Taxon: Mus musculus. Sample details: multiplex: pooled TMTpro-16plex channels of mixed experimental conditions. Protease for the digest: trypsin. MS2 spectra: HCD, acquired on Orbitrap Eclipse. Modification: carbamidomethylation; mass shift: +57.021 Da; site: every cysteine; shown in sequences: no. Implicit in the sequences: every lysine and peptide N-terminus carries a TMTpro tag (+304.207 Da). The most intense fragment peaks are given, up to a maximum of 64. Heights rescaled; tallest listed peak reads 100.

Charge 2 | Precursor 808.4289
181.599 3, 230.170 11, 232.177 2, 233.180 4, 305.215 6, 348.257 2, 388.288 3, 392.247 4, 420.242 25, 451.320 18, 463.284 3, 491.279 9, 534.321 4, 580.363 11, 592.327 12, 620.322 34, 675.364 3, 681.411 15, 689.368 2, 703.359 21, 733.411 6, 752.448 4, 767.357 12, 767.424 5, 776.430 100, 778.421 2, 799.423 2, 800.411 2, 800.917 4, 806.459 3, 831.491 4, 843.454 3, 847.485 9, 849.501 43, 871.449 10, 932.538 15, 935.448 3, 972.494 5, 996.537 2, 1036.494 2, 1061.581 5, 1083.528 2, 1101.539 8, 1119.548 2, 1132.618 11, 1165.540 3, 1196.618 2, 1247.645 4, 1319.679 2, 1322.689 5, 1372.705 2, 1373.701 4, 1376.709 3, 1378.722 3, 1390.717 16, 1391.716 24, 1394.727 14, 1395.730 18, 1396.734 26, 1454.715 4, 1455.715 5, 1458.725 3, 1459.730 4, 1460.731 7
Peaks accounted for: y1 +K at 451.32 | y2 +E at 580.36 | y3 +T at 681.41 | y4 +A at 752.45 | y5 +P at 849.50 | y6 +M[+15.9949] at 996.54 | y8 +AE at 1196.62 | b1 +D at 420.24 | b2 +A at 491.28 | b3 +E at 620.32 | b4 +M[+15.9949] at 767.36 | b6 +PA at 935.45 | b7 +T at 1036.49 | b8 +E at 1165.54 | y5-18 at 831.49 | y6-64 at 932.54 | y7-64 at 1061.58 | y8-64 at 1132.62 | b4-64 at 703.36 | b5-64 at 800.41 | b6-64 at 871.45 | b7-64 at 972.49 | b8-64 at 1101.54 | a1 at 392.25 | a2 at 463.28 | a3 at 592.33 | p-64^2 at 776.43 | p-18^2 at 799.42 | intact tag at 305.22
Interpretation: DAEM[+15.9949]PATEK, 99%
Chemical formula: C56[13C]14H116N12[15N]4O24S
Bonds covered: 8 of 8
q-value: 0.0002
Protein: Filamin-A (Flna, Q8BTM8)
Organism: Mus musculus
Measured neutral mass: 1614.843 Da
Order taken from the database: none